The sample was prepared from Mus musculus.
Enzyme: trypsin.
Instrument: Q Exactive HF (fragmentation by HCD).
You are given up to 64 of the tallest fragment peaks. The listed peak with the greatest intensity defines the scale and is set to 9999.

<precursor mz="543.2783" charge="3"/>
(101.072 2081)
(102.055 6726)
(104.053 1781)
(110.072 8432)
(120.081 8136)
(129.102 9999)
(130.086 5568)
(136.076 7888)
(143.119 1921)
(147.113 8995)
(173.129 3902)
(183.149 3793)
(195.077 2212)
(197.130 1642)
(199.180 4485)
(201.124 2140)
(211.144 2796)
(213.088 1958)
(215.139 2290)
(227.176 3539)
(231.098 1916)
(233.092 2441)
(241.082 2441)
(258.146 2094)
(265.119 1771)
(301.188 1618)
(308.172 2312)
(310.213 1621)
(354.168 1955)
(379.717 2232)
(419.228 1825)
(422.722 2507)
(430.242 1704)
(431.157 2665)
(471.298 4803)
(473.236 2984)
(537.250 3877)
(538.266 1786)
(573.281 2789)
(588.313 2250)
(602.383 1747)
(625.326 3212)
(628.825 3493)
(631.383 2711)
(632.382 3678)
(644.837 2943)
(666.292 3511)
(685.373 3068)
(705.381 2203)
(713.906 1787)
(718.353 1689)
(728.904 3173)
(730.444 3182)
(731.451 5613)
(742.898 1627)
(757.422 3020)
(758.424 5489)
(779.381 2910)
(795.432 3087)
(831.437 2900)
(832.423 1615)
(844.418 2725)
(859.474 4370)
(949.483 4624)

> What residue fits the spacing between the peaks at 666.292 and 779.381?
With a residue mass of 113.084, leucine or isoleucine (L/I) matches the gap of 113.089.

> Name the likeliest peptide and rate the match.
EELAVHGLLESSSEK (confidence 99%)

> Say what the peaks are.
102.055 a1
110.072 immonium H
129.102 y1-H2O
130.086 y1-NH3
147.113 y1
231.098 a2
241.082 b2-H2O
258.146 y2-H2O
308.172 int. AVH
354.168 b3-H2O
537.250 y5
628.825 y12 2+
666.292 y6
685.373 y13 2+
718.353 b7-H2O
779.381 y7
831.437 b8-H2O
949.483 y9

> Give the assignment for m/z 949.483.
m/z 949.483 represents y9, namely the last 9 residues (GLLESSSEK), charge 1+.

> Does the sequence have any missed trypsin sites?
It has none.